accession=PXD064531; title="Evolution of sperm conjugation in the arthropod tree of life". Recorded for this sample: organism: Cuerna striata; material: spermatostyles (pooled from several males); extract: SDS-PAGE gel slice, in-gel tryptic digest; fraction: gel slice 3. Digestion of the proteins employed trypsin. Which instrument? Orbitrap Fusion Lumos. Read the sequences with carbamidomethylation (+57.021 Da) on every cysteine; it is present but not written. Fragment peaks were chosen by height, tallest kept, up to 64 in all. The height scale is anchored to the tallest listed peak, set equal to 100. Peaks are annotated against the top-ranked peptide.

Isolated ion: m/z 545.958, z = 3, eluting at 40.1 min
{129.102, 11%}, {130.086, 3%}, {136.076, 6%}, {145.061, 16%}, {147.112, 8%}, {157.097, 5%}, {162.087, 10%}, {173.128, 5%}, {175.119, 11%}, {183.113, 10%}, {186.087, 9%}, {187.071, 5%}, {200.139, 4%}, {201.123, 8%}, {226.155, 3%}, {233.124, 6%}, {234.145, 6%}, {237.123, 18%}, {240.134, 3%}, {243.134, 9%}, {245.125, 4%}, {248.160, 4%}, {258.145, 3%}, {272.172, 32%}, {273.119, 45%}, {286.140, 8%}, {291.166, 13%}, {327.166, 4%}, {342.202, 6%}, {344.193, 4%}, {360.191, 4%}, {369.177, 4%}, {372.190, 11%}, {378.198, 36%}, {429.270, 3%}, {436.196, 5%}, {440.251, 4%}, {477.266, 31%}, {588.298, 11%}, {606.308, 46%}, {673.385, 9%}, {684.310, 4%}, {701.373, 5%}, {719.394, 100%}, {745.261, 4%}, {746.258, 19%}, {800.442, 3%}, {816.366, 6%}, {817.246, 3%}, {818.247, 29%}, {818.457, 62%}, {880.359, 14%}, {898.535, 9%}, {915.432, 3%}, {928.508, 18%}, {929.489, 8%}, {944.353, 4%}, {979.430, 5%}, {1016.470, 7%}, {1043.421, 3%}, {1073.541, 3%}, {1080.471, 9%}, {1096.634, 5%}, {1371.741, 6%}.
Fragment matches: 147.112: y1 +K, 248.160: y2 +T, 673.385: y6, 898.535: y8 +PK, 1096.634: y10 +PT, 1371.741: y13 +SST, 129.102: y1-H2O, 130.086: y1-NH3, 237.123: a2, 136.076: imm(Y)
Sequence: TYSSTPTPKPNTLTK
Estimated confidence: 90%
PTMs: none; Elemental formula: C72H118N18O25; Intensity explained: 10%; Cleavages seen: 6 of 14; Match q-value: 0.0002; Precursor neutral mass: 1634.852 Da; Order not fixed by the main ion series: T1-Y2, S3-T5, P6-T7, P8-K9, P10-L13
Likely also present: SGQVLEVSGSK, charge 2, m/z 545.79; its peaks: 145.061: b2, 234.145: y2, 273.119: b3, 291.166: y3, 378.198: y4, 477.266: y5, 606.308: y6, 719.394: y7, 818.457: y8